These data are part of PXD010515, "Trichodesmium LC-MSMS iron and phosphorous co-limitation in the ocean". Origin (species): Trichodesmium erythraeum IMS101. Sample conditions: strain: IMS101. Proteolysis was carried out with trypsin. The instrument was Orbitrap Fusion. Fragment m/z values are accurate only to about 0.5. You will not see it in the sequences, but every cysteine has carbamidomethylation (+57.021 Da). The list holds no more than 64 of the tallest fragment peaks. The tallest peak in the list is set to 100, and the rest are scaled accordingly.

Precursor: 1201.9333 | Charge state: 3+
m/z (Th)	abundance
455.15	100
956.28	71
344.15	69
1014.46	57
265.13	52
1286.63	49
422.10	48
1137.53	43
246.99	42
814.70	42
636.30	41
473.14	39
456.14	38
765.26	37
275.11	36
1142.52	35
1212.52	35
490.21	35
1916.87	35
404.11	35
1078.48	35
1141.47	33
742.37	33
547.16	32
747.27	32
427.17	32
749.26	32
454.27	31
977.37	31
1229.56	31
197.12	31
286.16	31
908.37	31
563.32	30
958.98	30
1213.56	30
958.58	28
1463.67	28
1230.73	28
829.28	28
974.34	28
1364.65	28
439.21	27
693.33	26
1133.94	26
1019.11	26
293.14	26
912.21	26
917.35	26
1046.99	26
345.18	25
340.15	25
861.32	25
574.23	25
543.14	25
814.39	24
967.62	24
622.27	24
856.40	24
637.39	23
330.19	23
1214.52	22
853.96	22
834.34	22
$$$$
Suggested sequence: EYEIDDLGVLSPTQQPVQELHAGEVGYFSAAIK (highly likely)
Modifications: none
Formula: C162H247N39O54
Calculated mass: 3602.7781 Da
Precursor error: +0.0 ppm
Backbone bonds with an ion: 10 of 32
From protein: Elongation factor 4 (lepA, Q112D2)
Taxon: Trichodesmium erythraeum
Neutral mass: 3602.778 Da
Fragment assignments:
a2	265.13
b2	293.14
b3-H2O	404.11
b3	422.10
y16(3+) or b10(2+)	574.23
a5	622.27
y6	636.30
b6-H2O	747.27
b6	765.26
y8	856.40
b7-NH3	861.32
b8-H2O	917.35
y18(2+)	958.98
y21(2+)	1137.53
y11	1141.47
y12	1212.52
y12 13C	1213.56
y23(2+)	1229.56